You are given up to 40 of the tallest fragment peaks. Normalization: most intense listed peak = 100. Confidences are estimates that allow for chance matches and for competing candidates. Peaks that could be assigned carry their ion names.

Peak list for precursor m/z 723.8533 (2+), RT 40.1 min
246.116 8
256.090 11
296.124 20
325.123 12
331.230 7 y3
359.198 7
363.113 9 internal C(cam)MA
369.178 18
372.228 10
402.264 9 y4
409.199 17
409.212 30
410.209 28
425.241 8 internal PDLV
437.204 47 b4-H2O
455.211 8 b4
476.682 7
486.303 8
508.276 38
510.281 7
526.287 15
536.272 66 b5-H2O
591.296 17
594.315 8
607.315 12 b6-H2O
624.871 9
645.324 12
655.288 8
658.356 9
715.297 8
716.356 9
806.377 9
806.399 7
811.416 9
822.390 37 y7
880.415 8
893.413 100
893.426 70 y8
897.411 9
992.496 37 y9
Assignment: EPDLVAEC(cam)MAAIK, 90%
Chemical formula: C61H103N15O21S2 | Mass error: +1.8 ppm | Matched intensity: 40% | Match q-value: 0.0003 | Protein: tRNA-dihydrouridine(20/20a) synthase (dusA, A0A0H3C7X0) | Taxon: Caulobacter vibrioides | Residues the ladder does not order: E1-L4, E7-M9, A11-K13

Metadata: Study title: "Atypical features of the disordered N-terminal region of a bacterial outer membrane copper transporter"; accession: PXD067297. Biological source: Caulobacter vibrioides NA1000. Recorded for this sample: strain: NA1000; medium: PYE. Proteolysis: trypsin. The spectra were recorded on timsTOF Pro.